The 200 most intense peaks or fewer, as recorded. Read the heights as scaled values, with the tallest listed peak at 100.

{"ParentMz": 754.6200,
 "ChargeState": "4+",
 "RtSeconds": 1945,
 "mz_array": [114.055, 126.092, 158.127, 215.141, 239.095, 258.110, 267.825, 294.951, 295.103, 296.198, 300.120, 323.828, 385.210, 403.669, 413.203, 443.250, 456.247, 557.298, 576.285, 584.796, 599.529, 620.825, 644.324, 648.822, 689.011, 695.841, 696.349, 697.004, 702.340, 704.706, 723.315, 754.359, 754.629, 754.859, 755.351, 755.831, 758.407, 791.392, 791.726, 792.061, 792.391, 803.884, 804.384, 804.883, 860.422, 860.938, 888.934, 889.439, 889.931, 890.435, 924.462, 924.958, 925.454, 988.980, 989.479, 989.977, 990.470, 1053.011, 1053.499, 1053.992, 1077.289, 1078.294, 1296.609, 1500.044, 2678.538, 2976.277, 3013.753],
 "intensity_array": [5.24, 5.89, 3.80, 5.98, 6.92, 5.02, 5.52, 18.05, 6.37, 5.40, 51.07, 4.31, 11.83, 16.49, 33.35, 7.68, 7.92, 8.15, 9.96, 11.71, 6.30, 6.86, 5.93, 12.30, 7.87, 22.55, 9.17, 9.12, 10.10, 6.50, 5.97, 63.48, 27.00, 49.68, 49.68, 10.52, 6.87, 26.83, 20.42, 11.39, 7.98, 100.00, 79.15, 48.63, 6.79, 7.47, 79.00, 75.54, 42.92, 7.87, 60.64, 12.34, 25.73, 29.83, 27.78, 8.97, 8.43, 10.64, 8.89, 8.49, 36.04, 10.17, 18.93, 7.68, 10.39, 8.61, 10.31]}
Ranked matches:
- LTVENSPK[Acetyl]QEAGISEGQGTAGEEEEKKK	0.90
Modified residues: acetylation on K8 | Formula: C125H207N35O51 | Source protein: Density-regulated protein (DENR, O43583) | Protein's organism: Homo sapiens | Order not shown by the fragments: L1-T2, V3-E4, P7-K8, S14-E15, G16-K28
Explained peaks: 695.841 y13^2; 803.884 y15^2 +SE; 860.422 y16^2 +I; 888.934 y17^2 +G; 924.462 y18^2 +A; 988.980 y19^2 +E; 1053.011 y20^2 +Q; 702.340 y20^3; 791.392 y22^3 +PK[Acetyl]; 215.141 b2 +LT; 443.250 b4 +VE; 557.298 b5 +N; 644.324 b6 +S; 456.247 b8^2 +PK[Acetyl]; 584.796 b10^2 +QE; 648.822 b12^2 +AG; 296.198 b3-H2O; 576.285 b10-NH3^2; 754.629 precursor^4; 258.110 int. QE; 126.092 imm(K(ac)-NH3); 696.349 y13^2+i; 791.726 y22^3+i; 792.061 y22^3+2i; 792.391 y22^3+3i; 804.384 y15^2+i; 804.883 y15^2+2i; 889.439 y17^2+i; 924.958 y18^2+i; 925.454 y18^2+2i; 989.479 y19^2+i; 989.977 y19^2+2i; 990.470 y19^2+3i

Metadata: The sample comes from Homo sapiens. Enzyme used for proteolysis: trypsin. Peptides were fragmented with HCD.